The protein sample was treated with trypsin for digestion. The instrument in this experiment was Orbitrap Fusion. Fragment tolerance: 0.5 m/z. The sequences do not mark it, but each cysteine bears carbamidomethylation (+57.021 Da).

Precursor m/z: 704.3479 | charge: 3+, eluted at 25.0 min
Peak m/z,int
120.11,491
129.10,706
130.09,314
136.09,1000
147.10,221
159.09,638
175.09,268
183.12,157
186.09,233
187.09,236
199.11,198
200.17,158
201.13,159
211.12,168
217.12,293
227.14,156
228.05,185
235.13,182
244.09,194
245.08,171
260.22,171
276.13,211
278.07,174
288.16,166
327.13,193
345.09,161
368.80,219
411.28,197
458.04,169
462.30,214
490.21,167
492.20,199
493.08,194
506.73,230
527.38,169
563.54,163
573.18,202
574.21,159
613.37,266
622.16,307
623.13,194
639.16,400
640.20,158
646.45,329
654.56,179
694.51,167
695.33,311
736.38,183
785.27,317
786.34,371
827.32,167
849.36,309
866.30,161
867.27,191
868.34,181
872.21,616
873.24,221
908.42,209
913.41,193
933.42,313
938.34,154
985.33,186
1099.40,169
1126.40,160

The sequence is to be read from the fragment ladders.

Precursor (3+) at m/z 704.3479: neutral mass 2110.022 Da.

y ions read from the C-terminal end; the starting point is water plus a proton (19.018):
y1 147.10: +128.08 = K/Q
y2 276.13: +129.03 = E
y? 462.30: +186.17 = maybe W, or A + D, or E + G, or S + V; order not shown
y? 622.16: +159.86 = C(+57.02)
y? 785.27: +163.11 = Y
y? 872.21: +86.94 = S
y? 985.33: +113.12 = L/I
y? 1099.40: +114.07 = N
From the final y ion to the whole peptide (MH+): 1011.63 = an unresolved gap

With a proton (1.007) as the starting point, the b ladder from the N-terminus reads:
b2 227.14: +226.13 = maybe E + P, or L/I + L/I; order not shown
b4 492.20: +265.06 = maybe H + K/Q; order not shown
b5 639.16: +146.96 = F
b6 736.38: +97.22 = P
b7 849.36: +112.98 = L/I
b9 1126.40: +277.04 = maybe N + Y; order not shown

Across the two ladders, b 849.36 to the complement of y 1099.40: 163.28 = Y

That gives <226.13><265.06>FPLYNLSYC<186.17>E(K/Q); these steps do not settle the rest. I and L are not distinguished.

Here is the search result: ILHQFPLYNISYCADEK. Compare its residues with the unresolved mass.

The gap of 226.13 is IL, calculated 226.168.
The gap of 265.06 is HQ, calculated 265.117.
The gap of 186.17 is AD, calculated 186.064.
Whole peptide: calculated 2110.019 Da, measured 2110.022.

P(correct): 99%
Interpreted peaks: 147.10 is y1 | 276.13 is y2 | 462.30 is y4 | 622.16 is y5 | 785.27 is y6 | 872.21 is y7 | 985.33 is y8 | 1099.40 is y9 | 227.14 is b2 | 492.20 is b4 | 639.16 is b5 | 736.38 is b6 | 368.80 is b6²⁺ | 849.36 is b7 | 506.73 is b8²⁺ | 1126.40 is b9 | 129.10 is y1-H2O | 199.11 is a2 | 120.11 is Imm-F | 136.09 is Imm-Y | 640.20 is b5 13C | 873.24 is y7 13C